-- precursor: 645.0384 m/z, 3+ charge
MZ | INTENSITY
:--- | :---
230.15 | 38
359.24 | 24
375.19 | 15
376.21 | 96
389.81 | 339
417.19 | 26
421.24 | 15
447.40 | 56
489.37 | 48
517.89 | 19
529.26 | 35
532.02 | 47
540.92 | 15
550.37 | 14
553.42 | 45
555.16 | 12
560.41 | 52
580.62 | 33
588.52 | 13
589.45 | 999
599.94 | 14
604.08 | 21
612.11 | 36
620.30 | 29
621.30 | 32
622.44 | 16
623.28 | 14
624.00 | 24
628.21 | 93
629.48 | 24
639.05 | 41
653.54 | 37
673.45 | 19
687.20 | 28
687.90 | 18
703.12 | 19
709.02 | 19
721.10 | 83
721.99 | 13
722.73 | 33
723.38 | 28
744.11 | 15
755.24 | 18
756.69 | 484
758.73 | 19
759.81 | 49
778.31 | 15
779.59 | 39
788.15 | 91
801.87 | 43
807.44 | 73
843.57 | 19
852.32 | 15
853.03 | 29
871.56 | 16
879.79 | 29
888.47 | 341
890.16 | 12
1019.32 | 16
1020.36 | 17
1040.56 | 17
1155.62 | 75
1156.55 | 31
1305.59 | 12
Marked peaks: no ion series assigned
Interpretation: no peptide assigned
Observed mass: 1932.093 Da

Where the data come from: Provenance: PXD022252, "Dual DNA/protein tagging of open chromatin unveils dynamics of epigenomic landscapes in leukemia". The biological material was derived from Homo sapiens. The protease here was trypsin. Instrument and fragmentation method: LTQ Orbitrap, CID. The fragment scans are low resolution (about ±0.5 m/z).